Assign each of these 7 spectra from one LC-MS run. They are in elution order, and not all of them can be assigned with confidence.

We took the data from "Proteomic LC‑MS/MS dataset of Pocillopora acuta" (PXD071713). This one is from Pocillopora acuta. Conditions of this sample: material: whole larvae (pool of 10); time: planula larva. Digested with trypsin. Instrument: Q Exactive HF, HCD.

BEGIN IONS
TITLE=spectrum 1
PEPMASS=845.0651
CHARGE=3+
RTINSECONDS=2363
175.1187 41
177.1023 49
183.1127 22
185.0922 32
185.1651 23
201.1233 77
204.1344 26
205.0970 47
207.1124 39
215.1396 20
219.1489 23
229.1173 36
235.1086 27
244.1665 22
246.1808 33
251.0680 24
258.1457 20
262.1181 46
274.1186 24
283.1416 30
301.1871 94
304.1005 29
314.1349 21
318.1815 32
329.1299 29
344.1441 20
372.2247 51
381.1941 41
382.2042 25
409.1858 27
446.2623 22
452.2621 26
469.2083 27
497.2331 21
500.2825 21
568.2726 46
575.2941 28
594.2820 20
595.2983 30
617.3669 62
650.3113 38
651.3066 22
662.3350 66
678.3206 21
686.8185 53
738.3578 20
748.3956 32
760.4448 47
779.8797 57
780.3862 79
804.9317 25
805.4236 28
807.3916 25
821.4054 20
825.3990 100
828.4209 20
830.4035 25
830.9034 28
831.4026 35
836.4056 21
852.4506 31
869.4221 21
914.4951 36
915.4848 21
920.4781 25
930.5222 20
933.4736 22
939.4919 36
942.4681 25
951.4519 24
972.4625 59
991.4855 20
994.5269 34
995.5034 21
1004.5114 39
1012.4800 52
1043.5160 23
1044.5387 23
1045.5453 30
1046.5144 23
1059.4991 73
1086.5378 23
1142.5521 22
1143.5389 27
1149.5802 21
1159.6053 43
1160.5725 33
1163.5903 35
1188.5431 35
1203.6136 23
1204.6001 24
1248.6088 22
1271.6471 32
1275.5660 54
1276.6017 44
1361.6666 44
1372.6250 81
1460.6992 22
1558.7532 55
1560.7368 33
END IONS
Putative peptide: GFGFVSFETPEEAQAC[+57.0215]VDKLNGK with an M+3 precursor 90%
What each peak is: 204.1344: y2+; 933.4736: y8+; 1004.5114: y9+; 1203.6136: y11+; 1558.7532: y14+; 779.8797: y14++; 830.4035: y15++; 205.0970: b2+; 262.1181: b3+; 409.1858: b4+; 821.4054: y15-H2O++; 177.1023: a2+; 381.1941: a4+; 780.3862: y14++ isotope; 830.9034: y15++ isotope; 831.4026: y15++ 2nd isotope

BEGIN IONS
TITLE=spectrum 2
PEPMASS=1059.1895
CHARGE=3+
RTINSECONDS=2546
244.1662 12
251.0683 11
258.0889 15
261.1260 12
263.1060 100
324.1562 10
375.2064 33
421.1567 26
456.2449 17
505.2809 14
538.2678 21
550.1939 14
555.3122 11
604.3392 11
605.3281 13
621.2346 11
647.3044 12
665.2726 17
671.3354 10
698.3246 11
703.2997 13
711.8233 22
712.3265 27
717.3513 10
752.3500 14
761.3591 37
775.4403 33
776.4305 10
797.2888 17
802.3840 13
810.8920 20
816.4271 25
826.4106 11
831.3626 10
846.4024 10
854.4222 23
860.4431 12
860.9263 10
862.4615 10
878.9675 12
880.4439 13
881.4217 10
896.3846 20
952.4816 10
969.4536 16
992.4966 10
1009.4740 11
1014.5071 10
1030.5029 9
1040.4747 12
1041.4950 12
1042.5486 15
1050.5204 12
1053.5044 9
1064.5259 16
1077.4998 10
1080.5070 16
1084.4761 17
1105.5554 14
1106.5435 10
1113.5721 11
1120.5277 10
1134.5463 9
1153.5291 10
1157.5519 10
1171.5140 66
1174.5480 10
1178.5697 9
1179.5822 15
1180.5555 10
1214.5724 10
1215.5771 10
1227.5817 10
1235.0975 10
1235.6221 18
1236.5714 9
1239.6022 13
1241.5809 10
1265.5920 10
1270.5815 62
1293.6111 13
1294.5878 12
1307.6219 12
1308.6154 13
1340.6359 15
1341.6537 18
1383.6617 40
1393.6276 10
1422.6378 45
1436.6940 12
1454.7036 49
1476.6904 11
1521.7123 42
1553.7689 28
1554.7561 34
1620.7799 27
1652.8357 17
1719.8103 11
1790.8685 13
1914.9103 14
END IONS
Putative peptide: KLDTFGLSSDNDEVVVAIVSDDGMKYPMK with an M+2 precursor 99%
What each peak is: 375.2064: y3+; 538.2678: y4+; 854.4222: y7+; 969.4536: y8+; 1084.4761: y9+; 1171.5140: y10+; 1270.5815: y11+; 1383.6617: y12+; 1454.7036: y13+; 1553.7689: y14+; 1652.8357: y15+; 605.3281: b5+; 775.4403: b7+; 862.4615: b8+; 1064.5259: b10+; 1178.5697: b11+; 1293.6111: b12+; 647.3044: b12++; 1422.6378: b13+; 711.8233: b13++; 1521.7123: b14+; 761.3591: b14++; 1620.7799: b15+; 810.8920: b15++; 1790.8685: b17+; 952.4816: b18++; 261.1260: y2-NH3+; 1436.6940: y13-H2O+; 703.2997: b13-NH3++; 752.3500: b14-H2O++; 802.3840: b15-NH3++; 1180.5555: b23-NH3++; 712.3265: b13++ isotope; 1179.5822: b11+ isotope

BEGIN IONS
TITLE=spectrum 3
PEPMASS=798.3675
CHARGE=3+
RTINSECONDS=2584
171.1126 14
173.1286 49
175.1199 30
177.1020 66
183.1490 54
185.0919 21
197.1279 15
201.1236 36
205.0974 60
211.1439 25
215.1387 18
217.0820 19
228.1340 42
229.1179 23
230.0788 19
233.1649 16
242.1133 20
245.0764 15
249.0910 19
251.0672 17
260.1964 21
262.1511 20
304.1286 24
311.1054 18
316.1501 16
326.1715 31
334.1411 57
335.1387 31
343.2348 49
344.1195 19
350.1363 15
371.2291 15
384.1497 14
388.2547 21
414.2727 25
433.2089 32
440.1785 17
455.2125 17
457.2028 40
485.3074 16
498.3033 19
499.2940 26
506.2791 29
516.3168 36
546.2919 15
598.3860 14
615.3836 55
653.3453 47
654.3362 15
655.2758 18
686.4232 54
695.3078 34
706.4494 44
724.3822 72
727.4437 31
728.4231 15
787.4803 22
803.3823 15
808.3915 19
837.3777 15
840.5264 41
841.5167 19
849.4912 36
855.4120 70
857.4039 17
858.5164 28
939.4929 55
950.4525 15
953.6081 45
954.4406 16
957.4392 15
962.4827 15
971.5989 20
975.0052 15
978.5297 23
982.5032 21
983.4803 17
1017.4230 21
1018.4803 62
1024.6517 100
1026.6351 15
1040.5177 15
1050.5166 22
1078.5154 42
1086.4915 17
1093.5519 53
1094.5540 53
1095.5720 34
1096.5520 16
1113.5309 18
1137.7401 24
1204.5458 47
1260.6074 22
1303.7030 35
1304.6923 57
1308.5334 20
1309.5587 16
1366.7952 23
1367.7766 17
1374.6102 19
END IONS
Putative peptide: TVDPNGDGVVSM[+15.9949]GEYMAFMISR with an M+1 precursor 90%
What each peak is: 175.1199: y1+; 262.1511: y2+; 506.2791: y4+; 653.3453: y5+; 724.3822: y6+; 855.4120: y7+; 1018.4803: y8+; 1204.5458: y10+; 201.1236: b2+; 316.1501: b3+; 954.4406: b10+; 1374.6102: b14+; 837.3777: b9-H2O+; 173.1286: a2+

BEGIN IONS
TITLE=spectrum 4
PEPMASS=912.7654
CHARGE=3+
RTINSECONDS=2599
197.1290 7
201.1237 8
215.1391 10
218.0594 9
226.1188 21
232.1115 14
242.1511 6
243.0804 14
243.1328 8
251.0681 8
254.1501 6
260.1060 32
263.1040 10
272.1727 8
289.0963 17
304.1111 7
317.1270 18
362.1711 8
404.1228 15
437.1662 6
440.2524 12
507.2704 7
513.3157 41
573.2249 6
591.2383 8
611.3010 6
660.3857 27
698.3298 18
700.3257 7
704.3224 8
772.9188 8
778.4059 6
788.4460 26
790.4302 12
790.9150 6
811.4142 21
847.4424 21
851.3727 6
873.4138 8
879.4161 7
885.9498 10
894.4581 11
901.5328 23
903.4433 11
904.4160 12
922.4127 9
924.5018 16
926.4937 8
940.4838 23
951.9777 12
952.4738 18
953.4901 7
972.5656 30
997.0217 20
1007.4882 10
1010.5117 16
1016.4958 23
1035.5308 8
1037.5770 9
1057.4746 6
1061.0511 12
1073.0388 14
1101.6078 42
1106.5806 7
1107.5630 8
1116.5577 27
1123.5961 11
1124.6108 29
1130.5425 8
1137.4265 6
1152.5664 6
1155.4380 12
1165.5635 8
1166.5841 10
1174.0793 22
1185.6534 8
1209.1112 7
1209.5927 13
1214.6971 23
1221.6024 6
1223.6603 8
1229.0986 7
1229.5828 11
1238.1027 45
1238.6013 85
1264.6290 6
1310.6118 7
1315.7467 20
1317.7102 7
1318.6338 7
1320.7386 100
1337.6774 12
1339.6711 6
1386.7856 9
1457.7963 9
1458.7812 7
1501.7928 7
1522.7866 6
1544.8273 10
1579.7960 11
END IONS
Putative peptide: VC[+57.0215]GADSLEDQDSHPVSLILSC[+57.0215]LYR with an M+2 precursor 99%
What each peak is: 611.3010: y4+; 698.3298: y5+; 811.4142: y6+; 924.5018: y7+; 1037.5770: y8+; 1124.6108: y9+; 1223.6603: y10+; 1320.7386: y11+; 1457.7963: y12+; 1544.8273: y13+; 772.9188: y13++; 894.4581: y15++; 951.9777: y16++; 1016.4958: y17++; 1073.0388: y18++; 1116.5577: y19++; 1174.0793: y20++; 1209.5927: y21++; 1238.1027: y22++; 260.1060: b2+; 317.1270: b3+; 885.9498: y15-NH3++; 1007.4882: y17-H2O++; 1107.5630: y19-H2O++; 1165.5635: y20-NH3++; 1229.0986: y22-H2O++; 1229.5828: y22-NH3++; 232.1115: a2+; 289.0963: internal-C[+57.0215]GA; 404.1228: internal-C[+57.0215]GAD; 952.4738: y16++ isotope; 1238.6013: y22++ isotope

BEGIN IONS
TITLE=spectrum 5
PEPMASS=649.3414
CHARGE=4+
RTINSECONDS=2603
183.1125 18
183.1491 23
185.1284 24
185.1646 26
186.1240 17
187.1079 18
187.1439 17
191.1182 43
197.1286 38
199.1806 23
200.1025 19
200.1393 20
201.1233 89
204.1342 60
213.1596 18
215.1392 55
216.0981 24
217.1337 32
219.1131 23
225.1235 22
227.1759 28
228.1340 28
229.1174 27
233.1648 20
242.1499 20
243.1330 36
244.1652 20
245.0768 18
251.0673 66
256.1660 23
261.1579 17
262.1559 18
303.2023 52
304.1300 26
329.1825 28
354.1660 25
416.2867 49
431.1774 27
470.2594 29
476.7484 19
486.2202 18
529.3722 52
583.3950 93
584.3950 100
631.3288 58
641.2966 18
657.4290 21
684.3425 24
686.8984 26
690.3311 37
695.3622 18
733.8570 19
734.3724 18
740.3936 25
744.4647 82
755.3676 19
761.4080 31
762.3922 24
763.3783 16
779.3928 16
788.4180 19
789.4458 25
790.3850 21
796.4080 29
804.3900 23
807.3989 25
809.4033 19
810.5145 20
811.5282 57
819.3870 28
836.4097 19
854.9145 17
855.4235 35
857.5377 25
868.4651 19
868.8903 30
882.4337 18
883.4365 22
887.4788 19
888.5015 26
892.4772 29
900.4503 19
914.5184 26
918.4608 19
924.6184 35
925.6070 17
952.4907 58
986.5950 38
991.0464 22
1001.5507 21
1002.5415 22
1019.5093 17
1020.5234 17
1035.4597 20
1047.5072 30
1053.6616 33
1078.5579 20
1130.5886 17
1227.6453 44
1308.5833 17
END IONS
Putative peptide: SIDDMKPSTKEEFVELSQLLVGK with an M+1 precursor 90%
What each peak is: 204.1342: y2+; 303.2023: y3+; 416.2867: y4+; 529.3722: y5+; 657.4290: y6+; 744.4647: y7+; 857.5377: y8+; 986.5950: y9+; 201.1233: b2+; 431.1774: b4+; 804.3900: b14++; 186.1240: y2-H2O+; 187.1079: y2-NH3+; 1130.5886: y20-H2O++; 183.1125: b2-H2O+; 329.1825: internal-LSQ

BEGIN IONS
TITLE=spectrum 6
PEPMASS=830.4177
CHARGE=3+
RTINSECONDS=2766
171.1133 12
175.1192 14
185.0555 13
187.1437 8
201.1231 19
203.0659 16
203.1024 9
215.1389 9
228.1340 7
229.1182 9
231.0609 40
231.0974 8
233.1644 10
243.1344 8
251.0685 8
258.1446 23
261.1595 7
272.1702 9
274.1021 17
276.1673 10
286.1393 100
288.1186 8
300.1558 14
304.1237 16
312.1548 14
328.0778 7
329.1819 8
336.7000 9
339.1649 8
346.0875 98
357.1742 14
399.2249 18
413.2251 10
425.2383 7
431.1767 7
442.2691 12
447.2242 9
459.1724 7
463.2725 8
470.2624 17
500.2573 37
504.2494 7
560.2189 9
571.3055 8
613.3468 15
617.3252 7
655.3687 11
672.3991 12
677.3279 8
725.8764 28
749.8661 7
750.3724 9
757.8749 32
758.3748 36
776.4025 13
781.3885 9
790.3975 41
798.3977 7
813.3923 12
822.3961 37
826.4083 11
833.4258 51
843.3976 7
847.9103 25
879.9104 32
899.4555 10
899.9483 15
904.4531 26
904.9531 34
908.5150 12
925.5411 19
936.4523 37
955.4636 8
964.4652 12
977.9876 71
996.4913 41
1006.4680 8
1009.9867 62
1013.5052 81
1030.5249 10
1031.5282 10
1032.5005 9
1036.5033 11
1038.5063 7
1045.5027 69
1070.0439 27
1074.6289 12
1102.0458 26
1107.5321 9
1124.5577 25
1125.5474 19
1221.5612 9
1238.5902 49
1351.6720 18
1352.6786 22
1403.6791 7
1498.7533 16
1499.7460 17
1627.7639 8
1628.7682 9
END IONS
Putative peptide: DGLLAFLDEPM[+15.9949]ESEPGVPFRPR with an M+1 precursor 95%
What each peak is: 175.1192: y1+; 272.1702: y2+; 672.3991: y5+; 336.7000: y5++; 925.5411: y8+; 463.2725: y8++; 571.3055: y10++; 757.8749: y13++; 822.3961: y14++; 879.9104: y15++; 936.4523: y16++; 1009.9867: y17++; 1045.5027: y18++; 1102.0458: y19++; 286.1393: b3+; 399.2249: b4+; 470.2624: b5+; 617.3252: b6+; 655.3687: y5-NH3+; 908.5150: y8-NH3+; 725.8764: y13-CH4SO++; 790.3975: y14-CH4SO++; 813.3923: y14-H2O++; 847.9103: y15-CH4SO++; 904.4531: y16-CH4SO++; 977.9876: y17-CH4SO++; 1013.5052: y18-CH4SO++; 1036.5033: y18-H2O++; 1070.0439: y19-CH4SO++; 258.1446: a3+; 442.2691: a5+; 447.2242: internal-AFLD; 758.3748: y13++ isotope; 904.9531: y16-CH4SO++ isotope

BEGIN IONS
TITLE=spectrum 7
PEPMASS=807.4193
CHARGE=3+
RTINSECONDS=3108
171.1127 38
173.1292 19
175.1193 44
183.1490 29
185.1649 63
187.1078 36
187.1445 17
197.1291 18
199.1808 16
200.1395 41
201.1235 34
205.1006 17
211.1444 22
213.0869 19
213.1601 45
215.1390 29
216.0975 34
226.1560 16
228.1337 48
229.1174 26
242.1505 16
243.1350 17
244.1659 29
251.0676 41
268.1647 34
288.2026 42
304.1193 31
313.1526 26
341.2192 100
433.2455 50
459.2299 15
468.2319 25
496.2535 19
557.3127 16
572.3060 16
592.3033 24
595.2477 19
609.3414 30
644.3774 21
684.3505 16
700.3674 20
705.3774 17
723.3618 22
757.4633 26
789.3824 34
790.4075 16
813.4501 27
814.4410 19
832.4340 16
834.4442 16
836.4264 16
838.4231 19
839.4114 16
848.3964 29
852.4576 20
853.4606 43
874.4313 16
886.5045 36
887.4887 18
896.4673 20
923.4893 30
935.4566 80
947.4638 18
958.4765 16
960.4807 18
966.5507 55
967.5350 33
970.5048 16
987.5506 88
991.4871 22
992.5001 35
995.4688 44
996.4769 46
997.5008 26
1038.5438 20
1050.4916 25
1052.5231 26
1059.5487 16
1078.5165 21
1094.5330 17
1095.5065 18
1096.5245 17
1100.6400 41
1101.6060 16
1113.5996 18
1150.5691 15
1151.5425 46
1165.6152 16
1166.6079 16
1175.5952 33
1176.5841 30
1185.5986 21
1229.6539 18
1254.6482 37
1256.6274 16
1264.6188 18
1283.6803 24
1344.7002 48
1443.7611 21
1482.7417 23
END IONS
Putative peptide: VILDMIGALTQITDPDNPGNPPK with an M+1 precursor 75% or VILDMIGALTQ[+0.9840]ITDPDNPGNPPK 25%
Deamidation and a 13C precursor both add about 1 Da.
What each peak is under the best match: 244.1659: y2+; 341.2192: y3+; 171.1127: y3++; 228.1337: y4++; 609.3414: y6+; 935.4566: y9+; 468.2319: y9++; 1050.4916: y10+; 1151.5425: y11+; 1264.6188: y12+; 213.1601: b2+; 572.3060: b5+; 813.4501: b8+; 226.1560: y2-H2O+; 592.3033: y6-NH3+; 459.2299: y9-H2O++; 185.1649: a2+; 242.1505: internal-IGA; 595.2477: internal-PDNPGN